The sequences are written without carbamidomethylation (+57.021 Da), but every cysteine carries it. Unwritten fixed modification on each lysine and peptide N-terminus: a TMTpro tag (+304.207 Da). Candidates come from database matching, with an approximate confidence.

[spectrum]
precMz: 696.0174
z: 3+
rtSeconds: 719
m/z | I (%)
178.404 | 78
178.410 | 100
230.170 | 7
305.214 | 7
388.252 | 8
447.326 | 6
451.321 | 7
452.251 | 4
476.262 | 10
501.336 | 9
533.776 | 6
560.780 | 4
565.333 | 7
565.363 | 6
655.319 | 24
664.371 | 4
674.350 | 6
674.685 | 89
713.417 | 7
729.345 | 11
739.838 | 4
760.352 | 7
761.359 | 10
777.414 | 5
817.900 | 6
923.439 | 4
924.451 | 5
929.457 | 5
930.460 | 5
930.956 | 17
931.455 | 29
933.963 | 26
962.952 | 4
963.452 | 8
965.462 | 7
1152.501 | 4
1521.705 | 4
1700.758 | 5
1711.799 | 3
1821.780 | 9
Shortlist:
1) M[Oxidation]IPDNEDRDDNK (99%)
Modified residues: oxidation on M1 | Molecular formula: C73[13C]14H142N20[15N]4O32S | Mass error: +0.5 ppm | Explained intensity: 33% | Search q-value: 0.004 | Source protein: Semaphorin-3E (SEMA3E, O15041) | Residues: 232-243 | Organism: Homo sapiens
Fragment ions: 305.214: cleaved tag, 451.321: y1, 452.251: b1, 476.262: y5²⁺, 501.336: b2-CH4SO, 533.776: y6²⁺, 565.333: b2, 565.363: y2, 655.319: y8²⁺, 674.685: precursor-CH4SO³⁺, 713.417: b4-CH4SO, 777.414: b4, 817.900: y11²⁺

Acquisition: The analysed material came from Homo sapiens. Digestion protease: trypsin. These are HCD spectra acquired on Orbitrap Fusion Lumos.